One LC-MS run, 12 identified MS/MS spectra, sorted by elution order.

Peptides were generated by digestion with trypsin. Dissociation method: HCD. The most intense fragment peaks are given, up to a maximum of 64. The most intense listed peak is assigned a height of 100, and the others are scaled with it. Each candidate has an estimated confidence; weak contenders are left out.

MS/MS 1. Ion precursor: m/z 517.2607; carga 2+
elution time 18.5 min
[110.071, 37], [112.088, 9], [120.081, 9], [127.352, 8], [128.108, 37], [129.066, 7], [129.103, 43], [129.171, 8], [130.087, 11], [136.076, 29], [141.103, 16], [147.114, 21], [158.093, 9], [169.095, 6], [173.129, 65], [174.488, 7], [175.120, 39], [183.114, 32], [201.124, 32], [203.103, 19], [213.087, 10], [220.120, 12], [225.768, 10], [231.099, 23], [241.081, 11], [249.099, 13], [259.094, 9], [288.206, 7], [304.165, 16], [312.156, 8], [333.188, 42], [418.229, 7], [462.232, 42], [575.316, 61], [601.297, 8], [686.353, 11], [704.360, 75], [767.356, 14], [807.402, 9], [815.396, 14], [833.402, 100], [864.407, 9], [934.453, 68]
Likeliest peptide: VTEEIEGTR (99%)
PTMs: none
Monoisotopic mass: 1032.5088 Da
Share of listed intensity explained: 66%
Cleavages seen: 7 of 8
Fragment ions: 112.088: imm R-NH3 | 158.093: y1-NH3 | 173.129: a2 | 175.120: y1 | 183.114: b2-H2O | 201.124: b2 | 203.103: internal TE-CO | 213.087: internal TE-H2O | 231.099: internal TE | 241.081: internal EE-H2O | 259.094: internal EE | 312.156: b3-H2O | 333.188: y3 | 462.232: y4 | 575.316: y5 | 686.353: y6-H2O | 704.360: y6 | 815.396: y7-H2O | 833.402: y7 | 934.453: y8

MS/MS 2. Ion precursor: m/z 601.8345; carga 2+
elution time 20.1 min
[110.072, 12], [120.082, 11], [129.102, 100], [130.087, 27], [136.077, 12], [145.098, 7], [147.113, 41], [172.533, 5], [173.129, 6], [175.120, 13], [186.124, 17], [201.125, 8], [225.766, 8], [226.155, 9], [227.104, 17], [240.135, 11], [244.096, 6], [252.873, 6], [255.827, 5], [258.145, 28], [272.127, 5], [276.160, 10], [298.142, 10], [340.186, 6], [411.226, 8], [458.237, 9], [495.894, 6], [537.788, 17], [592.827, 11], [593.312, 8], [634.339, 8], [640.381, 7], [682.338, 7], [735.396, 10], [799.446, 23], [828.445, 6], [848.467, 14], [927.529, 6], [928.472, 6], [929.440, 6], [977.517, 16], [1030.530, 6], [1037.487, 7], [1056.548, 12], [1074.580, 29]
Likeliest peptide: KPELTATSVEK (99%)
PTMs: none
Monoisotopic mass: 1201.6554 Da
Share of listed intensity explained: 62%
Cleavages seen: 8 of 10
Fragment ions: 129.102: y1-H2O | 130.087: y1-NH3 | 147.113: y1 | 226.155: b2 | 227.104: internal PE | 258.145: y2-H2O | 276.160: y2 | 340.186: internal PEL | 537.788: y10^2 | 592.827: prec-H2O^2 | 593.312: prec-NH3^2 | 634.339: y6 | 735.396: y7 | 828.445: b8 | 848.467: y8 | 927.529: b9 | 977.517: y9 | 1056.548: b10 | 1074.580: y10

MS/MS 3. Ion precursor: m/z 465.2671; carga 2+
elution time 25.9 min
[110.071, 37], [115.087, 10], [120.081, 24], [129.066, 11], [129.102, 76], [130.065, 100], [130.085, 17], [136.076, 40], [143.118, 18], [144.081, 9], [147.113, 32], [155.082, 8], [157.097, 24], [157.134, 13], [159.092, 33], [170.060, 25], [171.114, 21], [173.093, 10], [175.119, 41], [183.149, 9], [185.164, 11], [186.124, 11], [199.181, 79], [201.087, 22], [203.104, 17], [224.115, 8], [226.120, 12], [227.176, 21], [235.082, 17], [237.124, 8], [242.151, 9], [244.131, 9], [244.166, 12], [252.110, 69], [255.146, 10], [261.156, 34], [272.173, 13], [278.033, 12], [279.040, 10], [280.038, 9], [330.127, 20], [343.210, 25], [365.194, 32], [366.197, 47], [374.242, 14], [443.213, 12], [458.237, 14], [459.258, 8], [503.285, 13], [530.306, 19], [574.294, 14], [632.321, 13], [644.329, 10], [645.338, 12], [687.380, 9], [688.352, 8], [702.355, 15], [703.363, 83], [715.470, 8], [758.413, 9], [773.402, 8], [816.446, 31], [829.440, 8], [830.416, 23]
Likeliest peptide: ILAEELNK (95%)
PTMs: none
Monoisotopic mass: 928.5229 Da
Share of listed intensity explained: 31%
Cleavages seen: 7 of 7
Fragment ions: 129.102: y1-H2O | 130.085: y1-NH3 | 147.113: y1 | 199.181: a2 | 227.176: b2 | 244.131: y2-NH3 | 261.156: y2 | 374.242: y3 | 443.213: internal LAEE | 503.285: y4 | 632.321: y5 | 703.363: y6 | 816.446: y7

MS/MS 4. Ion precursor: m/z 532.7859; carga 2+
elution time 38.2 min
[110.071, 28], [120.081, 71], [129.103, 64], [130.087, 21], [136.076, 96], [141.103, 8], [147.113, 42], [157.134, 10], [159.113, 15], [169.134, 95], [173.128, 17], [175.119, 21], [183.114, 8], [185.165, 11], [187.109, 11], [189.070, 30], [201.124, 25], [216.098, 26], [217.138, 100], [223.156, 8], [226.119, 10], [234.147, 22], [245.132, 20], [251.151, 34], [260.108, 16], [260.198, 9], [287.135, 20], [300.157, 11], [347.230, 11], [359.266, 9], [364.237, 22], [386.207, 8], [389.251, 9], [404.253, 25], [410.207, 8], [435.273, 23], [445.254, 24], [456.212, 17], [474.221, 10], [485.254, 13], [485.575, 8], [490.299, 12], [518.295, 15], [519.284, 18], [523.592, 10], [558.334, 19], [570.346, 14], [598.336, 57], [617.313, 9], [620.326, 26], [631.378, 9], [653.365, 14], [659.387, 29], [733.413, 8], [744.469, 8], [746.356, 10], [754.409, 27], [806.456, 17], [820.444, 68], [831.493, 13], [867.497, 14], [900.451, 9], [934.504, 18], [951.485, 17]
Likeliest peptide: IMSLTDGLSK (99%)
PTMs: none
Monoisotopic mass: 1063.5583 Da
Share of listed intensity explained: 32%
Cleavages seen: 9 of 9
Fragment ions: 129.103: y1-H2O | 130.087: y1-NH3 | 147.113: y1 | 217.138: a2 | 234.147: y2 | 245.132: b2 | 347.230: y3 | 404.253: y4 | 445.254: b4 | 519.284: y5 | 620.326: y6 | 733.413: y7 | 820.444: y8 | 900.451: b9-H2O | 951.485: y9
Likely co-fragmented peptide: MGAFTLGVNR (2+, m/z 533.28): 175.119: y1 | 189.070: b2 | 260.108: b3 | 558.334: y5 | 659.387: y6 | 806.456: y7

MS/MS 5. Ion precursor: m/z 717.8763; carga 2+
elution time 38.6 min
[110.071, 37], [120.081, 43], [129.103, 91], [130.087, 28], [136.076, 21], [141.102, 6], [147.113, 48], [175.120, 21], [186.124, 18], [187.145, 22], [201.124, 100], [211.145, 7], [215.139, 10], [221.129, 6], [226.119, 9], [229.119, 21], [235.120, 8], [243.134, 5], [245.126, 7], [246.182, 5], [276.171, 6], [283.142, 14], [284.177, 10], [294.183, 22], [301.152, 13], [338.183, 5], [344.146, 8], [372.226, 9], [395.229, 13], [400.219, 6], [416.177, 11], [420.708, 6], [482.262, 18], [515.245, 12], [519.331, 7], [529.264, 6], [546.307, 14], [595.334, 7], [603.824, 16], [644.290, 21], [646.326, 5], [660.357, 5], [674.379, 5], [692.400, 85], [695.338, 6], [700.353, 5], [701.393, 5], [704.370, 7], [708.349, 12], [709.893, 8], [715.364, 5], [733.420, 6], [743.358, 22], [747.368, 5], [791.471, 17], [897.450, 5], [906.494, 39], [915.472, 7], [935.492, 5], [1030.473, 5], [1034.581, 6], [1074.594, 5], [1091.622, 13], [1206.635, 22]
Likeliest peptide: DIDGKDVPLSTFK (99%)
PTMs: none
Monoisotopic mass: 1433.7402 Da
Share of listed intensity explained: 72%
Cleavages seen: 12 of 12
Fragment ions: 120.081: imm F | 129.103: y1-H2O | 130.087: y1-NH3 | 147.113: y1 | 186.124: internal GK | 201.124: a2 | 211.145: internal PL | 229.119: b2 | 276.171: y2-H2O | 294.183: y2 | 301.152: internal DGK | 338.183: y6-NH3^2 | 344.146: b3 | 395.229: y3 | 400.219: internal GKDV | 416.177: internal DGKD | 420.708: b8^2 | 482.262: y4 | 529.264: b5 | 546.307: y10^2 | 603.824: y11^2 | 644.290: b6 | 660.357: y12^2 | 674.379: y6-H2O | 692.400: y6 | 715.364: a7 | 743.358: b7 | 791.471: y7 | 906.494: y8 | 935.492: b9-H2O | 1034.581: y9 | 1074.594: y10-NH3 | 1091.622: y10 | 1206.635: y11

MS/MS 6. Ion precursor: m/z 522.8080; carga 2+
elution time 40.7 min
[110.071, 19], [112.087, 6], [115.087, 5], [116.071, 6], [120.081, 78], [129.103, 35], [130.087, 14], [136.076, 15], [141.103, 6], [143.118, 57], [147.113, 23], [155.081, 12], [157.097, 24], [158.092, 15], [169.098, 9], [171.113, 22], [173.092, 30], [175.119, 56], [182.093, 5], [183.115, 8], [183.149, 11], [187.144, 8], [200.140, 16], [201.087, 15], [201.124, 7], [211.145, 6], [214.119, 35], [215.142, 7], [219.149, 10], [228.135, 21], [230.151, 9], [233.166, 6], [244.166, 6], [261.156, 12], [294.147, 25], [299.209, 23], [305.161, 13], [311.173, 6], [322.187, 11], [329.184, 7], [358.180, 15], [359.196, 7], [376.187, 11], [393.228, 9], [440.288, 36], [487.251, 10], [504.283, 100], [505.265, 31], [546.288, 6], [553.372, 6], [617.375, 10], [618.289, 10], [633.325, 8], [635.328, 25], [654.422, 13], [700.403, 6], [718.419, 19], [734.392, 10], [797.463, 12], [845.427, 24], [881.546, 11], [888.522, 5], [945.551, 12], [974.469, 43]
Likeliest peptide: VGGITLPIM[Oxidation]K (99%)
PTMs: oxidation on M9
Monoisotopic mass: 1043.6049 Da
Share of listed intensity explained: 39%
Cleavages seen: 8 of 9
Fragment ions: 129.103: a2 | 130.087: y1-NH3 | 147.113: y1 | 157.097: b2 | 214.119: b3 | 228.135: internal GGI | 230.151: y2-CH4SO | 294.147: y2 | 329.184: internal GGIT | 358.180: internal PIM[Oxidation] | 440.288: y4-CH4SO | 487.251: y4-NH3 | 504.283: y4 | 553.372: y5-CH4SO | 617.375: y5 | 654.422: y6-CH4SO | 700.403: y6-H2O | 718.419: y6 | 881.546: y9-CH4SO | 888.522: y8 | 945.551: y9

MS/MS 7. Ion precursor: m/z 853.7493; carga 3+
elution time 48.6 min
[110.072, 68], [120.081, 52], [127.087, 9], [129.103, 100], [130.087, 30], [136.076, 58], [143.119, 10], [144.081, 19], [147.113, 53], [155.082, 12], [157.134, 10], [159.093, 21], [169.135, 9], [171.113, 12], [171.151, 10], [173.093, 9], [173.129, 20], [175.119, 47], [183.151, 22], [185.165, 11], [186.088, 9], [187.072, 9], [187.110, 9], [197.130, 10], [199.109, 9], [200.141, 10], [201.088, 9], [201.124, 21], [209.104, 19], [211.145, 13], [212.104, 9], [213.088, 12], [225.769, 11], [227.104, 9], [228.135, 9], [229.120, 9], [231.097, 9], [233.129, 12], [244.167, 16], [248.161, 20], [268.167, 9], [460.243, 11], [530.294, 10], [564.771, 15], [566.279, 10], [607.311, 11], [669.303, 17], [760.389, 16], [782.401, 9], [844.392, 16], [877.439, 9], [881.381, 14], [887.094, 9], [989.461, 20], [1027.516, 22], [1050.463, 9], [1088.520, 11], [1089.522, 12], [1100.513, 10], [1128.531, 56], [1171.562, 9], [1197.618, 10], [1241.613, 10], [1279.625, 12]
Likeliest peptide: YPIGVASEGDVTELPGTEHFPDTK (90%)
PTMs: none
Monoisotopic mass: 2558.2177 Da
Share of listed intensity explained: 52%
Cleavages seen: 9 of 23
Fragment ions: 110.072: imm H | 120.081: imm F | 129.103: y1-H2O | 130.087: y1-NH3 | 136.076: imm Y | 147.113: y1 | 173.093: y3-H2O^2 | 228.135: internal GVA | 233.129: a2 | 248.161: y2 | 268.167: internal PIG | 460.243: y4 | 530.294: b5 | 564.771: y10^2 | 607.311: y5 | 669.303: internal PGTEHF | 989.461: b10 | 1088.520: b11 | 1089.522: b11 isotope | 1128.531: y10 | 1171.562: b12-H2O | 1241.613: y11

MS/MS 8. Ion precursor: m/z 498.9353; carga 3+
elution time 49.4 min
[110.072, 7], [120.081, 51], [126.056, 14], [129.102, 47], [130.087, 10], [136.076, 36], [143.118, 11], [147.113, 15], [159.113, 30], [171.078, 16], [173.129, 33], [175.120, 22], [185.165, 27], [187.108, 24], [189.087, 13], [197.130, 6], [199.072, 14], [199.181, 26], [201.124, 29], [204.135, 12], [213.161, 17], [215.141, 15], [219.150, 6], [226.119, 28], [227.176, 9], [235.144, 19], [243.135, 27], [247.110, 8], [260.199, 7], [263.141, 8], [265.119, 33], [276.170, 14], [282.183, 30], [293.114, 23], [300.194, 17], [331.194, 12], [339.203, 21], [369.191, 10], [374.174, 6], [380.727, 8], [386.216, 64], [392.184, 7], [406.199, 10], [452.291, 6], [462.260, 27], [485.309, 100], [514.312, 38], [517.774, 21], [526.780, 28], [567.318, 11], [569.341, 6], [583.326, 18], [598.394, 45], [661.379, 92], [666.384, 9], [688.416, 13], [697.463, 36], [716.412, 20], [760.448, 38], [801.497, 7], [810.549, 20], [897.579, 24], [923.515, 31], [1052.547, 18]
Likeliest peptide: ESLIEYVFKPNR (99%)
PTMs: none
Monoisotopic mass: 1493.7878 Da
Share of listed intensity explained: 39%
Cleavages seen: 8 of 11
Fragment ions: 120.081: imm F | 136.076: imm Y | 175.120: y1 | 189.087: a2 | 199.072: b2-H2O | 331.194: y5^2 | 369.191: y3-NH3 | 374.174: internal EYV-H2O | 380.727: y6^2 | 386.216: y3 | 392.184: internal EYV | 406.199: internal IEY | 462.260: y7^2 | 514.312: y4 | 517.774: y8-H2O^2 | 526.780: y8^2 | 583.326: y9^2 | 661.379: y5 | 760.448: y6 | 923.515: y7 | 1052.547: y8

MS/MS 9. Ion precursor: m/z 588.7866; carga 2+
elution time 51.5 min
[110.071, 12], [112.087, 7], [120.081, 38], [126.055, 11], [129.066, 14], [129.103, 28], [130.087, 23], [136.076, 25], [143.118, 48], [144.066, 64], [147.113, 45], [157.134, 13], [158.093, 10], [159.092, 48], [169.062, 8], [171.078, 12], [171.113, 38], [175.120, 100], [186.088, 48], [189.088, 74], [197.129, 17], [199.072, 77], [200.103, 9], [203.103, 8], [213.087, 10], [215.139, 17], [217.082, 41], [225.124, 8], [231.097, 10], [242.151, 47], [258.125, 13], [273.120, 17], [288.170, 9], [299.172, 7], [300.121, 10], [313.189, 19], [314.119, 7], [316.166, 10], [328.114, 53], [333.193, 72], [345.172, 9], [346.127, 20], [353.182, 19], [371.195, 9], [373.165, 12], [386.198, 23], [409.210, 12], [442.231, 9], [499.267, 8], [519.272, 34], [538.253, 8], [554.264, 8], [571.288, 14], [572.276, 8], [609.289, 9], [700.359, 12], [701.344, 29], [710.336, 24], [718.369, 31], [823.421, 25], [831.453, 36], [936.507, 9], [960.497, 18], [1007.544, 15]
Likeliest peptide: DTELQAWWK (99%)
PTMs: none
Monoisotopic mass: 1175.5611 Da
Share of listed intensity explained: 54%
Cleavages seen: 6 of 8
Fragment ions: 129.103: y1-H2O | 130.087: y1-NH3 | 147.113: y1 | 159.092: imm W | 189.088: a2 | 199.072: b2-H2O | 200.103: internal QA | 203.103: internal TE-CO | 213.087: internal TE-H2O | 217.082: b2 | 231.097: internal TE | 242.151: internal LQ | 258.125: internal AW | 313.189: internal LQA | 316.166: y2-NH3 | 328.114: b3-H2O | 333.193: y2 | 345.172: internal WW-CO | 346.127: b3 | 353.182: internal ELQ-H2O | 371.195: internal ELQ | 373.165: internal WW | 442.231: internal ELQA | 499.267: internal LQAW | 519.272: y3 | 701.344: y5-NH3 | 718.369: y5 | 831.453: y6 | 960.497: y7

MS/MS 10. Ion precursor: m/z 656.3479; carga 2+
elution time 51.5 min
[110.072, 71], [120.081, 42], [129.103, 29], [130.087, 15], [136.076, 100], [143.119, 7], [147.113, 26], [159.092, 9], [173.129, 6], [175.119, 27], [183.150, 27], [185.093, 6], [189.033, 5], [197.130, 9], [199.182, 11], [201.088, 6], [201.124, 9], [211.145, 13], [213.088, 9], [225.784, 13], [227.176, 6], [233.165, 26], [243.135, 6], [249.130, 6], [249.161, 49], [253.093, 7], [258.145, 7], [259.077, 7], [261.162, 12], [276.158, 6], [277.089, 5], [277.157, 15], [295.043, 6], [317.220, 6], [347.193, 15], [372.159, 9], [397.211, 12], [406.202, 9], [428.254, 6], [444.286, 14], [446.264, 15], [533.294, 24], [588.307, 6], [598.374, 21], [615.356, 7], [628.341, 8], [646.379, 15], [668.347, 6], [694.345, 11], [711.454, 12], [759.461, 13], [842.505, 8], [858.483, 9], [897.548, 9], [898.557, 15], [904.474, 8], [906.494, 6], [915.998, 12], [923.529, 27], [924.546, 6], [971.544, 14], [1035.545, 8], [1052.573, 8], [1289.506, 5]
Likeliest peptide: YLEM[Oxidation]LLSVAEK (99%)
PTMs: oxidation on M4
Monoisotopic mass: 1310.6792 Da
Share of listed intensity explained: 40%
Cleavages seen: 9 of 10
Fragment ions: 129.103: y1-H2O | 130.087: y1-NH3 | 136.076: imm Y | 147.113: y1 | 249.161: a2 | 258.145: y2-H2O | 276.158: y2 | 277.157: b2 | 347.193: y3 | 406.202: b3 | 428.254: y4-H2O | 446.264: y4 | 533.294: y5 | 646.379: y6 | 759.461: y7 | 842.505: y8-CH4SO | 906.494: y8 | 971.544: y9-CH4SO | 1035.545: y9

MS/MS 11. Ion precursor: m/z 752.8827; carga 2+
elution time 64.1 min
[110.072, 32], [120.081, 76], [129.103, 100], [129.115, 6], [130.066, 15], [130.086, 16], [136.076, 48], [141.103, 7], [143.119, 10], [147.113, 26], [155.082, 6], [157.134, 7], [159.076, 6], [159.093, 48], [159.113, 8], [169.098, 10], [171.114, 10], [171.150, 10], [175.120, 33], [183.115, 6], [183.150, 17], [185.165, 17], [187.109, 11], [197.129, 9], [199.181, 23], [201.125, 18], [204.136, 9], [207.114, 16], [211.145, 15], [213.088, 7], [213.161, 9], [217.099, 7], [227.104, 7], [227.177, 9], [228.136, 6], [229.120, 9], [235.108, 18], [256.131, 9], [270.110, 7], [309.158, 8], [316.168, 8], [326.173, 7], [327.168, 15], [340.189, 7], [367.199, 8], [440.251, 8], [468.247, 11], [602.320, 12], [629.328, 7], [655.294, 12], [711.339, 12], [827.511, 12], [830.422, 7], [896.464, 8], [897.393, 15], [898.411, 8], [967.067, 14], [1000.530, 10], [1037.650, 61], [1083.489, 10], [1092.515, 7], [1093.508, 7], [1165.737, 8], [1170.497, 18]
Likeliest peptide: LIWDNAYSTFFK (90%)
PTMs: none
Monoisotopic mass: 1503.7398 Da
Share of listed intensity explained: 36%
Cleavages seen: 4 of 11
Fragment ions: 120.081: imm F | 129.103: y1-H2O | 130.086: y1-NH3 | 136.076: imm Y | 147.113: y1 | 159.093: imm W | 199.181: a2 | 227.177: b2 | 629.328: y5 | 1092.515: y9
Likely co-fragmented peptide: FSVSGEGEGDATYGK (2+, m/z 752.33): 204.136: y2 | 235.108: b2 | 367.199: y3 | 468.247: y4 | 897.393: y9 | 1170.497: y12

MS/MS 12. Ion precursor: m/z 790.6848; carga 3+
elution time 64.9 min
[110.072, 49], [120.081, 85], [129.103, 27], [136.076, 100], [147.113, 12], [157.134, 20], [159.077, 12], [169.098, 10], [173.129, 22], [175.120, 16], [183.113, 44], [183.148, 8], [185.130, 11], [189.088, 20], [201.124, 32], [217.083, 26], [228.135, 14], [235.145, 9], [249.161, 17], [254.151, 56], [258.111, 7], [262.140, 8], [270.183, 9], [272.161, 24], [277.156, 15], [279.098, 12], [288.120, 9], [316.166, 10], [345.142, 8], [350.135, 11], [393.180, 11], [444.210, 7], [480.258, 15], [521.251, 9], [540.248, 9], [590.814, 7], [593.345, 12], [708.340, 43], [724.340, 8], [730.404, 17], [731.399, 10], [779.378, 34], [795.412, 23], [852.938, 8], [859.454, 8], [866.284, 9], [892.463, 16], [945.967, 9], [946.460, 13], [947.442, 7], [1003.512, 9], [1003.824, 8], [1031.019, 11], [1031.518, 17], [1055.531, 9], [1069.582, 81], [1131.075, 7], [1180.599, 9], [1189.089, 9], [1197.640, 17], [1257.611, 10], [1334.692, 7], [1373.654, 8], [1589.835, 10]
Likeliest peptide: QYNM[Oxidation]DNTLDGFYIAPAFMDK (90%)
PTMs: oxidation on M4
Monoisotopic mass: 2369.0344 Da
Share of listed intensity explained: 31%
Cleavages seen: 8 of 19
Fragment ions: 120.081: imm F | 129.103: y1-H2O | 136.076: imm Y | 147.113: y1 | 262.140: y2 | 316.166: internal PAF | 393.180: y3 | 444.210: internal DNTL | 540.248: y4 | 708.340: y6 | 779.378: y7 | 892.463: y8 | 1055.531: y9
Likely co-fragmented peptide: ISALSEAGVIYVMTHDSIGLGEDGPTHQPIEHLASFR (5+, m/z 790.40): 175.120: y1 | 201.124: b2 | 272.161: b3 | 480.258: y4 | 593.345: y5 | 730.404: y6 | 1069.582: y9 | 1197.640: y10 | 1334.692: y11